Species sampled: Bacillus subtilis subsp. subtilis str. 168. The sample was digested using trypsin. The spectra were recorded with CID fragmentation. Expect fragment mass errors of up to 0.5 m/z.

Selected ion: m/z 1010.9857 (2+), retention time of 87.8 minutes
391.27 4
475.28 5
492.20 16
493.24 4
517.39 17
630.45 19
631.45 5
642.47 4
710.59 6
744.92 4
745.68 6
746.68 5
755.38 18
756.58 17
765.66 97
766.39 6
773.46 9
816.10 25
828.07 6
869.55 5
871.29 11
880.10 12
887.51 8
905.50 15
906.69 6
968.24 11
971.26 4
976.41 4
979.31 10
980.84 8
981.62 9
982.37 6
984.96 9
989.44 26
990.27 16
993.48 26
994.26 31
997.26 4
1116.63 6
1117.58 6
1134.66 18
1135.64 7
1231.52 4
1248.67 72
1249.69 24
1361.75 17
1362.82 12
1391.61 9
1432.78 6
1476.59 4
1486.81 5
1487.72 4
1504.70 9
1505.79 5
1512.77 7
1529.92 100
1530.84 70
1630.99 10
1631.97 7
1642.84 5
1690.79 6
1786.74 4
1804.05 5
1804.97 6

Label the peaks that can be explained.
517.39 (y5); 630.45 (y6); 905.50 (y8); 1134.66 (y10); 1248.67 (y11); 1361.75 (y12); 1432.78 (y13); 1529.92 (y14); 765.66 (y14²⁺); 1630.99 (y15); 816.10 (y15²⁺); 880.10 (y16²⁺); 391.27 (b3); 492.20 (b4); 773.46 (b7); 887.51 (b8); 1391.61 (b12); 1504.70 (b13); 1690.79 (b15); 1804.05 (b16); 989.44 (y9-NH3); 1117.58 (y10-NH3); 1512.77 (y14-NH3); 475.28 (b4-NH3); 642.47 (b6-H2O); 755.38 (b7-H2O); 869.55 (b8-H2O); 1486.81 (b13-H2O); 1786.74 (b16-NH3); 493.24 (b4+i); 631.45 (y6+i); 906.69 (y8+i); 990.27 (y9-NH3+i); 1135.64 (y10+i); 1249.69 (y11+i); 1362.82 (y12+i); 1505.79 (b13+i); 1530.84 (y14+i); 1631.97 (y15+i); 1804.97 (b16+i)

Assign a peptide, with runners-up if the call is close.
- FDQTPALNQTC(+57.02)DIGEIAK, probability 0.99

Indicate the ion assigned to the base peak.
Ion y14 is the peak at m/z 1529.92: the last 14 residues (PALNQTCDIGEIAK), charge 1+.